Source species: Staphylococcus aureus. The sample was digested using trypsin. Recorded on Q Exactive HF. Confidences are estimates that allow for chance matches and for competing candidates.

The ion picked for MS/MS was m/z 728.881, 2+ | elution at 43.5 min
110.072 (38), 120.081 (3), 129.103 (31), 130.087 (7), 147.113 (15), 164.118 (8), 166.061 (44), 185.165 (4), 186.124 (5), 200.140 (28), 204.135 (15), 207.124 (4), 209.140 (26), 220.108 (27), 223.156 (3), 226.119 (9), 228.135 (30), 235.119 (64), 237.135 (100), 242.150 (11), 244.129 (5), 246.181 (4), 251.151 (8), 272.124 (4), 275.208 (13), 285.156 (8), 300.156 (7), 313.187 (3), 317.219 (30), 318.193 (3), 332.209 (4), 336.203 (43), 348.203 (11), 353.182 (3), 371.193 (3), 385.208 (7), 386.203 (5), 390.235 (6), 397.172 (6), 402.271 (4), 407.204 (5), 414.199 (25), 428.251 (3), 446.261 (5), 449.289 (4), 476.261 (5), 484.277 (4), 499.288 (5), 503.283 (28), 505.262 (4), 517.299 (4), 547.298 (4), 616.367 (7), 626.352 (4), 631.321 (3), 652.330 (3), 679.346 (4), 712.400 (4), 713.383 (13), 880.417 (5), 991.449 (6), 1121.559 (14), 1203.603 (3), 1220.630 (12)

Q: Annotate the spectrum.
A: y1 147.113; y2 275.208; y3 390.235; y4 505.262; y5 652.330; y7 880.417; y9 1121.559; y10 1220.630; y11++ 679.346; b2 237.135; b3 336.203; b4 449.289; y1-H2O 129.103; y1-NH3 130.087; y8-NH3 991.449; y10-NH3 1203.603; b3-H2O 318.193; a2 209.140; imm H 110.072; imm F 120.081

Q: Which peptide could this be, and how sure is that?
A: VHVLQNNFDDKK
Chance of being right: 99%

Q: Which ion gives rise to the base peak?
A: The identity of the m/z 237.135 peak is b2: the first 2 residues (VH), charge 1+.

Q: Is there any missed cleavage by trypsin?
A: 1; cleavage was missed after K11.